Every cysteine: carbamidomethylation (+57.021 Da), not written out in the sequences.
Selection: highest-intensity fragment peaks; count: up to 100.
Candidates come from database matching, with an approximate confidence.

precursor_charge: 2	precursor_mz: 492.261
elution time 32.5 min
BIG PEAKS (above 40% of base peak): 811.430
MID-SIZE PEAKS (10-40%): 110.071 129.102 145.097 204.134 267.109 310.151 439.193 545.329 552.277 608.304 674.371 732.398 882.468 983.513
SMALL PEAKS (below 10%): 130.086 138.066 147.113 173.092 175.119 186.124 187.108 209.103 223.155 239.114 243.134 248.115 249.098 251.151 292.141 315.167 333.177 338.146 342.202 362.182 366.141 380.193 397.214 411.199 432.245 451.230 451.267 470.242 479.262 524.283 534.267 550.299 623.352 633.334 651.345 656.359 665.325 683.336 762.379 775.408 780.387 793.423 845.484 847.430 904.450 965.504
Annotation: 147.113 = y1, 204.134 = y2, 333.177 = y3, 432.245 = y4, 545.329 = y5, 674.371 = y6, 811.430 = y7, 882.468 = y8, 173.092 = b2, 310.151 = b3, 439.193 = b4, 552.277 = b5, 651.345 = b6, 780.387 = b7, 129.102 = y1-H2O, 130.086 = y1-NH3, 186.124 = y2-H2O, 187.108 = y2-NH3, 315.167 = y3-H2O, 656.359 = y6-H2O, 793.423 = y7-H2O, 397.214 = y7-H2O++, 292.141 = b3-H2O, 534.267 = b5-H2O, 633.334 = b6-H2O, 762.379 = b7-H2O, 145.097 = a2, 411.199 = a4, 524.283 = a5, 623.352 = a6, 983.513 = precursor, 209.103 = int AH, 239.114 = int HE-CO, 243.134 = int EL, 249.098 = int HE-H2O, 267.109 = int HE, 338.146 = int AHE, 342.202 = int ELV, 362.182 = int HEL-H2O, 380.193 = int HEL, 451.230 = int AHEL, 479.262 = int HELV, 110.071 = Imm-H
Rank 1: TAHELVEGK
Match probability: 99%
Calculated monoisotopic mass: 982.5084 Da; Share of listed intensity explained: 87%; Cleavages seen: 8 of 8; Precursor neutral mass: 982.507 Da; Residues whose order the peaks leave open: none

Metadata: Cleaved with trypsin. Mass spectrometer used: Orbitrap Exploris 480.